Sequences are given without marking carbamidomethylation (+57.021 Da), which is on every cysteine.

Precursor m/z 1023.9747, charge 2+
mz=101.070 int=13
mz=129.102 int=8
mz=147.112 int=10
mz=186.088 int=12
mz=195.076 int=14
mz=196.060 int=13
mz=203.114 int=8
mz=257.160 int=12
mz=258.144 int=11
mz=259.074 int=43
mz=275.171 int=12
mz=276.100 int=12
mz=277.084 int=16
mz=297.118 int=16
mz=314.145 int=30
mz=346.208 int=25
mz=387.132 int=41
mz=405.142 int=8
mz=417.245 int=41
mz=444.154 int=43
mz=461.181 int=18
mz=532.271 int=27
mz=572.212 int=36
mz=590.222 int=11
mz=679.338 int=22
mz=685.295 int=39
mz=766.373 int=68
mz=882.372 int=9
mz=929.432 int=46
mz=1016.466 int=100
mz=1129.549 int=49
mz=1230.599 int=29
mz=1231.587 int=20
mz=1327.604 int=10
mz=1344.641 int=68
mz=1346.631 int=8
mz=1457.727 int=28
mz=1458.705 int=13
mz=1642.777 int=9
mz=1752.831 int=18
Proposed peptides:
1) EM[Oxidation]QGQLNTLSYSFDAAQK | 99%
Error: -0.8 ppm
Measured neutral mass: 2045.935 Da
Order not shown by the fragments: E1-M2, G4-Q5
Ion assignments: 147.112 -> y1, 275.171 -> y2, 346.208 -> y3, 417.245 -> y4, 532.271 -> y5, 679.338 -> y6, 766.373 -> y7, 929.432 -> y8, 1016.466 -> y9, 1129.549 -> y10, 1230.599 -> y11, 1344.641 -> y12, 1457.727 -> y13, 277.084 -> b2, 405.142 -> b3, 590.222 -> b5, 129.102 -> y1-H2O, 257.160 -> y2-H2O, 258.144 -> y2-NH3, 1327.604 -> y12-NH3, 259.074 -> b2-H2O, 387.132 -> b3-H2O, 444.154 -> b4-H2O, 572.212 -> b5-H2O, 685.295 -> b6-H2O, 186.088 -> internal QG, 276.100 -> internal M[Oxidation]Q, 314.145 -> internal QGQ, 461.181 -> internal M[Oxidation]QGQ, 101.070 -> imm(Q)

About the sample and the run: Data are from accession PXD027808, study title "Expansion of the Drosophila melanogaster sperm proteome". This sample is of Drosophila melanogaster origin. The proteins underwent trypsin digestion. The measurements were made on Q Exactive.